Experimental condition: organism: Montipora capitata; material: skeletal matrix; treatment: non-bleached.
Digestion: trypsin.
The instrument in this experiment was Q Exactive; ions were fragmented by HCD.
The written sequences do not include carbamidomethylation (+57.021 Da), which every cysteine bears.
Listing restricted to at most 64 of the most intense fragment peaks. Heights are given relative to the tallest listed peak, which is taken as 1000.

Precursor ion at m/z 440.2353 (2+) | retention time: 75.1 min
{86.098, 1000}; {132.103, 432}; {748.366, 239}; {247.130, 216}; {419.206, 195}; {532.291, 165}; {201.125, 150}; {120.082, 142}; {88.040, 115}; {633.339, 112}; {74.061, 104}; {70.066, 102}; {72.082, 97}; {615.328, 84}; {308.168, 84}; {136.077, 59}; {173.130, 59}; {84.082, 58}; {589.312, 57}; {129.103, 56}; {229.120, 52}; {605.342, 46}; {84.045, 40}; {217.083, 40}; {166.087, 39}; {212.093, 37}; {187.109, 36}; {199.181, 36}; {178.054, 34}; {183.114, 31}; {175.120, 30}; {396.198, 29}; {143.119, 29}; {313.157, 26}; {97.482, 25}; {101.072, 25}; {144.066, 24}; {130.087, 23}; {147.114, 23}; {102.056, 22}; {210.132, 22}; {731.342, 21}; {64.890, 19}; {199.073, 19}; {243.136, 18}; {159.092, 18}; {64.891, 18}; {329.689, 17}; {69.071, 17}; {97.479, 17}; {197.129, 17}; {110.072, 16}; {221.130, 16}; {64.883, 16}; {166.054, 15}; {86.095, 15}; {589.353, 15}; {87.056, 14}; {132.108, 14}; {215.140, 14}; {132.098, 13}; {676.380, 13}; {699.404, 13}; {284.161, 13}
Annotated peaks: 132.103 [y1]; 247.130 [y2]; 419.206 [b3]; 532.291 [b4]; 633.339 [b5]; 748.366 [b6]; 229.120 [y2-18]; 615.328 [b5-18]; 308.168 [b5-18^2+]; 731.342 [b6-17]; 605.342 [a5]; 197.129 [int LT-18]; 199.073 [int TD-18]; 215.140 [int LT]; 217.083 [int TD]; 74.061 [T immonium]; 86.098 [L/I immonium]; 88.040 [D immonium]; 120.082 [F immonium]
Peptide candidates:
1. RFDLTDI (prob. 85%)
Mods: none
Monoisotopic mass: 878.4498 Da
Intensity explained: 68%
Bonds covered: 4 of 6
Specificity: one end was not made by the enzyme
Order not shown by the fragments: R1-D3